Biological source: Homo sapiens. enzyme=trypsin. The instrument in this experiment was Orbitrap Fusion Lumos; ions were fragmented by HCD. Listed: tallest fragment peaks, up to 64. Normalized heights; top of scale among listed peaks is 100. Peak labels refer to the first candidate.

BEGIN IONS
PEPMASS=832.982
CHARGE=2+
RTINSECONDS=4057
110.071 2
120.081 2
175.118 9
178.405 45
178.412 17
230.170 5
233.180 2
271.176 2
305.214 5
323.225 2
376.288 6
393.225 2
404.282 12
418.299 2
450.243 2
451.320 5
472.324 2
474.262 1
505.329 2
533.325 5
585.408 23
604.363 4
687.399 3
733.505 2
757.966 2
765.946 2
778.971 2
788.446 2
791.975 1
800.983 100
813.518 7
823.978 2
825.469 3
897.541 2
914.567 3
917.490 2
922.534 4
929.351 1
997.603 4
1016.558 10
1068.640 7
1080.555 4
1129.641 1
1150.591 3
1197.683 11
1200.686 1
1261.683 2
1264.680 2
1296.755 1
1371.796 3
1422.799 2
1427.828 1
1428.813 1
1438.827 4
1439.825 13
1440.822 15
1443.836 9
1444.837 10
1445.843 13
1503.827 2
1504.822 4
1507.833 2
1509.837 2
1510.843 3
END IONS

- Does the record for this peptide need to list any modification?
  Yes, list a TMTpro tag on the N-terminus and oxidation on M4.

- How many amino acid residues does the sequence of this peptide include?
  12 amino acid residues.

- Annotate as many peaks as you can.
  175.118 = y1; 472.324 = y4; 585.408 = y5; 813.518 = y7; 914.567 = y8; 1261.683 = y11; 404.282 = b1; 533.325 = b2; 604.363 = b3; 1080.555 = b7; 1264.680 = b9; 271.176 = y2-17; 897.541 = y8-17; 997.603 = y9-64; 1068.640 = y10-64; 1197.683 = y11-64; 1129.641 = b8-64; 1200.686 = b9-64; 376.288 = a1; 505.329 = a2; 800.983 = precursor-64^2; 823.978 = precursor-18^2; 305.214 = cleaved tag

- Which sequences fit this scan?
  {"[TMTpro]-VEAM[Oxidation]TLDLALLR": "99%"}
Probable second peptide in the scan: [TMTpro]-VPADTEVVC[Carbamidomethyl]APPTAYIDFAR (3+, m/z 832.76): 393.225 = y3; 687.399 = b4; 788.446 = b5; 917.490 = b6; 1016.558 = b7; 1150.591 = y10